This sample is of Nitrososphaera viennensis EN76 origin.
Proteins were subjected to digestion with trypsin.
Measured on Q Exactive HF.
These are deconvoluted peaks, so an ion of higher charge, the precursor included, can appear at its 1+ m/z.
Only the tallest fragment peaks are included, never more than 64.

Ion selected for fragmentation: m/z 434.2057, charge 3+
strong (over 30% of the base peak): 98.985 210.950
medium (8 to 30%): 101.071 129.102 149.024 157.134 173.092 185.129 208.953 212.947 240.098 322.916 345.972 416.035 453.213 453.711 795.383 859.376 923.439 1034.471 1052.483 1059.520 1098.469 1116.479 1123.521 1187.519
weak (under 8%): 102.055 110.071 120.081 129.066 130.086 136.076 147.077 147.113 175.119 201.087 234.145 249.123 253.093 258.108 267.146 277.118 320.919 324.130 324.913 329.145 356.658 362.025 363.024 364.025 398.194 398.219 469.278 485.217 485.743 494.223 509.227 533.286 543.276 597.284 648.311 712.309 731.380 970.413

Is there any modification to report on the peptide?
Modified: yes (oxidation on M7 and oxidation on M8).

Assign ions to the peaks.
- 147.113: y1 +K
- 597.284: y4 +M(ox)M(ox)R
- 712.309: y5 +D
- 356.658: y5^2+
- 859.376: y6 +F
- 494.223: y7^2+ +Q
- 1116.479: y8 +E
- 1187.519: y9 +A
- 185.129: b2 +LA
- 129.102: y1-H2O
- 130.086: y1-NH3
- 533.286: y4-CH4SO
- 648.311: y5-CH4SO
- 795.383: y6-CH4SO
- 923.439: y7-CH4SO
- 970.413: y7-NH3
- 485.217: y7-H2O^2+
- 1052.483: y8-CH4SO
- 1098.469: y8-H2O
- 1123.521: y9-CH4SO
- 157.134: a2
- 329.145: internal AEQ
- 101.071: Imm-Q
- 102.055: Imm-E
- 120.081: Imm-F

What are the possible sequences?
LAEQFDM(ox)M(ox)RK
Confidence: very high, 99%